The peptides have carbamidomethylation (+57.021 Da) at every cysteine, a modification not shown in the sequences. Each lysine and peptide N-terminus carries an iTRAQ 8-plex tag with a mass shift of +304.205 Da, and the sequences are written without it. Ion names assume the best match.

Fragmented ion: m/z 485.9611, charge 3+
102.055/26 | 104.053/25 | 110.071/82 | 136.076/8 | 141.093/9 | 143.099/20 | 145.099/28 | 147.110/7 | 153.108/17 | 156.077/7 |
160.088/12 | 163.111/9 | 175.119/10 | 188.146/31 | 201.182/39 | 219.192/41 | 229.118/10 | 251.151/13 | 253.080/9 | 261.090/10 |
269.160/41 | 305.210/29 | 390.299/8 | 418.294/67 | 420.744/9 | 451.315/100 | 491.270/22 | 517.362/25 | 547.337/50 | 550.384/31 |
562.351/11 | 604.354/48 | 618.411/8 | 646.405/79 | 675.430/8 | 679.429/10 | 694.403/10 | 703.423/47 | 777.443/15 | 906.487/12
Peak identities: 451.32 (y_1), 550.38 (y_2), 679.43 (y_3), 418.29 (b_1), 517.36 (b_2), 646.41 (b_3), 777.44 (b_4), 906.49 (b_5), 390.30 (a_1), 618.41 (a_3), 102.06 (Imm-E), 104.05 (Imm-M), 305.21 (tag ion)
Top candidate: IVEMEVK (99%)
Mods: only the fixed ones; Chemical formula: C51[13C]14H114N14[15N]2O18S; Monoisotopic mass: 1454.8628 Da; Mass error: -0.9 ppm; Matched intensity: 42%; Cleavages seen: 6 of 6; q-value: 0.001; Protein: Dynein heavy chain, cytoplasmic (C7M84_025389, A0A3R7PSP3); Residues: 3988-3994; Neutral mass: 1454.861 Da

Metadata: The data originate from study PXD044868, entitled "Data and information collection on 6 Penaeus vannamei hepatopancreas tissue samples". Sampled organism(s): Penaeus vannamei. Sample details: material: hepatopancreas; treatment: white spot syndrome virus infection; time: 12 h post infection. The protease here was trypsin. Instrument | Q Exactive HF.